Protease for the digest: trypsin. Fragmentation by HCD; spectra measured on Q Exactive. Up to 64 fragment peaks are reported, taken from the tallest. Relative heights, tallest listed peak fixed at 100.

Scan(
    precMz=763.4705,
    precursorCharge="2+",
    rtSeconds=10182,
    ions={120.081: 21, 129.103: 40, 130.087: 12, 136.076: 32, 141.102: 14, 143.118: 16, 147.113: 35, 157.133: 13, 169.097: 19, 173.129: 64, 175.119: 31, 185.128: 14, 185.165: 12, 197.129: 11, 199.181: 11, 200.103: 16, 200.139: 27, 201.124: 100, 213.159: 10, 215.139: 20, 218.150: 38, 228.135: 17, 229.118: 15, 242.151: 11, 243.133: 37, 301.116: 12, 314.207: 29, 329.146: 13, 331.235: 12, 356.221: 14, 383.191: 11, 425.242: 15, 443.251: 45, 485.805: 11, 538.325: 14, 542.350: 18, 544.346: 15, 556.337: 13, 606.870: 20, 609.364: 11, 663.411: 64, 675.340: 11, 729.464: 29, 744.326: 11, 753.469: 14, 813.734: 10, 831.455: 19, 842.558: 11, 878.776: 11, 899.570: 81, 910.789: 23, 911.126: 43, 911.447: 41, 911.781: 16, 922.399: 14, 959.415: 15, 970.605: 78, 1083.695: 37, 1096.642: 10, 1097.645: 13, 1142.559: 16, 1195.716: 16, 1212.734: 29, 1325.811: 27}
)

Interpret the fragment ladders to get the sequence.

The neutral mass of the precursor (m/z 763.4705, 2+) is 1524.926 Da.

The y ions, taken from the C-terminus, build up from water plus a proton (19.018):
y1 147.113: +128.095 = K
y2 218.150: +71.037 = A
y3 331.235: +113.085 = L/I
y5 544.346: +213.111 = a gap that could be G + R, or N + V
y6 729.464: +185.118 = K(+57.02)
y8 899.570: +170.106 = a gap that could be A + V, or G + L/I
y9 970.605: +71.035 = A
y10 1083.695: +113.090 = L/I
y11 1212.734: +129.039 = E
y12 1325.811: +113.077 = L/I
Gap from the last y ion to MH+: 200.12 = a gap that could be L/I + S, or T + V

b-ion ladder, read starting at the N-terminus, from a single proton (1.007):
b2 201.124: +200.117 = a gap that could be L/I + S, or T + V
b3 314.207: +113.083 = L/I
b4 443.251: +129.044 = E
b5 556.337: +113.086 = L/I
b 1096.642: +540.305 = a gap (residues unknown)
b 1195.716: +99.074 = V
Taking water and the last b ion from MH+ leaves 312.21 = a mass that would fit R + R

From b 1096.642, y 544.346 and the neutral mass: 114.05 = N

These steps get as far as <200.117>LELA<170.106>K(cam)NVLAK, leaving the gaps open. Each L may be isoleucine.

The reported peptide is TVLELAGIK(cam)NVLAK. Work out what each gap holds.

Gap 200.117 -> TV (200.116)
Gap 170.106 -> GI (170.106)
The peptide's calculated mass is 1524.924 Da.

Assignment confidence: 90%
Assignments:
y1-H2O 129.103
y1-NH3 130.087
y1 147.113
internal LA-CO 157.133
a2 173.129
internal LA 185.128
internal VL-CO 185.165
y2-H2O 200.139
b2 201.124
internal VL 213.159
internal LE-CO 215.139
y2 218.150
internal LAG 242.151
internal LE 243.133
b3 314.207
y3 331.235
internal LEL 356.221
b4-H2O 425.242
b4 443.251
y9++ 485.805
b5-H2O 538.325
y10++ 542.350
y5 544.346
b5 556.337
y11++ 606.870
b6-H2O 609.364
y12++ 663.411
y6 729.464
y8 899.570
y9 970.605
y10 1083.695
b10 1096.642
b10 isotope 1097.645
b11 1195.716
y11 1212.734
y12 1325.811